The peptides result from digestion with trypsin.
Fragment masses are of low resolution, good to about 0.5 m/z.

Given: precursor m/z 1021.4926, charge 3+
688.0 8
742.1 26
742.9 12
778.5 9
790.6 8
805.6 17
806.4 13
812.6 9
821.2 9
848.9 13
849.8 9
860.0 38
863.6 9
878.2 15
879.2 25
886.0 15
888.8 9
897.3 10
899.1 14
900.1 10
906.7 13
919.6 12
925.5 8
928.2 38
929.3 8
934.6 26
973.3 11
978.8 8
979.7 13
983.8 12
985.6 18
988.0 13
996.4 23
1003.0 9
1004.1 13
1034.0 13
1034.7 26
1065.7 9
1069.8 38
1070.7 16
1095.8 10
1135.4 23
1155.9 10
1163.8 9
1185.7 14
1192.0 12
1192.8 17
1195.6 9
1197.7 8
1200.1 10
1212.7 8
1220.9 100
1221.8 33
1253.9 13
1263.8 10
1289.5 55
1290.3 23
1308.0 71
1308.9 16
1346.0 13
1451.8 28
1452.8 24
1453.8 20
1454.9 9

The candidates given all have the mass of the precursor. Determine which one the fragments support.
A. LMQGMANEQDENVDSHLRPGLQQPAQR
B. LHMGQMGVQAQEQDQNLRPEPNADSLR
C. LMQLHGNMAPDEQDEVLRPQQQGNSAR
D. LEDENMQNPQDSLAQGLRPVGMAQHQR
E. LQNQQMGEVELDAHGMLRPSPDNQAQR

The answer is C.

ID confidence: very strong
Peak assignments: 742.1 -> y13²⁺, 860.0 -> y23³⁺, 863.6 -> y15²⁺, 925.5 -> b8, 928.2 -> y16²⁺, 985.6 -> y9 or y17²⁺, 996.4 -> b9, 1034.0 -> y18²⁺, 1069.8 -> y19²⁺, 1192.0 -> y21²⁺, 1220.9 -> y22²⁺, 1289.5 -> y23²⁺